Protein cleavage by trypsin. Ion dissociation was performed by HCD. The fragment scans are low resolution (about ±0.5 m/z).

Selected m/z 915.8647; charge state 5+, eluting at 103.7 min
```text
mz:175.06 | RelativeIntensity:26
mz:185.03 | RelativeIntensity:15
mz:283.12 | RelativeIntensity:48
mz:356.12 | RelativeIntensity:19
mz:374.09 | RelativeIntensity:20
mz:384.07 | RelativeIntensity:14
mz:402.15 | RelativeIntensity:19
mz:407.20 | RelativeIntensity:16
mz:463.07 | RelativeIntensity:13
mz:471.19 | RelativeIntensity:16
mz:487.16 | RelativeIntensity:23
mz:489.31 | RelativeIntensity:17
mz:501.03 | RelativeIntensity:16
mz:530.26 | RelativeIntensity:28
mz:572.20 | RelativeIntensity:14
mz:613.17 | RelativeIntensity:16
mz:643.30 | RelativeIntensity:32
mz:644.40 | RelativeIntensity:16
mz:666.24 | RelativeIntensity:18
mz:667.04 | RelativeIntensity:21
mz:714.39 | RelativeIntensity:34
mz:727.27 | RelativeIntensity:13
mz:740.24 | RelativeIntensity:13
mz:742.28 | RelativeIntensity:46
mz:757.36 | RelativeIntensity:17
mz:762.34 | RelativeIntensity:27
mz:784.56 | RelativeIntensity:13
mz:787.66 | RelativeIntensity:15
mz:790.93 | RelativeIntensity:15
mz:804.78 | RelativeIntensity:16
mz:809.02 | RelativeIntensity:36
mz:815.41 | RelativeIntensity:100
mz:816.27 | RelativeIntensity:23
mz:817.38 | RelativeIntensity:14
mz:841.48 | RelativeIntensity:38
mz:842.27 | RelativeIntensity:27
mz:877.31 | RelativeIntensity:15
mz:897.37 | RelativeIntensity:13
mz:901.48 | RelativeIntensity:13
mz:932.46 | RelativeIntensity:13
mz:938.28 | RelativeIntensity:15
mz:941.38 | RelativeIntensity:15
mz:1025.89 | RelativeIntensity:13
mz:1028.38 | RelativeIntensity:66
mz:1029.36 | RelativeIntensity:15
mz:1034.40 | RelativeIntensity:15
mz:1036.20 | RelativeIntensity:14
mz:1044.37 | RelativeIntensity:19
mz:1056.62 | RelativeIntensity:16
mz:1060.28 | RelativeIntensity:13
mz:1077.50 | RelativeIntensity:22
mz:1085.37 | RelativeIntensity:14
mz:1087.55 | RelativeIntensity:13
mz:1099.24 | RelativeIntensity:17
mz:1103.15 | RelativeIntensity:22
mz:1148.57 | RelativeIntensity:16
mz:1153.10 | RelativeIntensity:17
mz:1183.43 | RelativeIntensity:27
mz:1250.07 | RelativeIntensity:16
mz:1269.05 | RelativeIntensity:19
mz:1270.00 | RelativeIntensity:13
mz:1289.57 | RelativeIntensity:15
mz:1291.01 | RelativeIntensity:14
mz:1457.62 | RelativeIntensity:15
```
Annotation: 175.06: y1, 530.26: y4, 742.28: b6, 841.48: b7, 938.28: b8, 1028.38: y8, 1029.36: y8 M+1, 1183.43: y19^2+ or b30^3+, 1289.57: y21^2+
Interpretation: LH[Carbamidomethyl]TDAFVPGQPFELQFLVLENEYQVFVNSKPIC[Carbamidomethyl]QFAHR
Confidence: 20%
Lower-ranked matches: [Carbamidomethyl]-LHTDAFVPGQPFELQFLVLENEYQVFVNSKPIC[Carbamidomethyl]QFAHR, probability 15%; LHTD[Carbamidomethyl]AFVPGQPFELQFLVLENEYQVFVNSKPIC[Carbamidomethyl]QFAHR, probability 5%
Precursor neutral mass: 4574.287 Da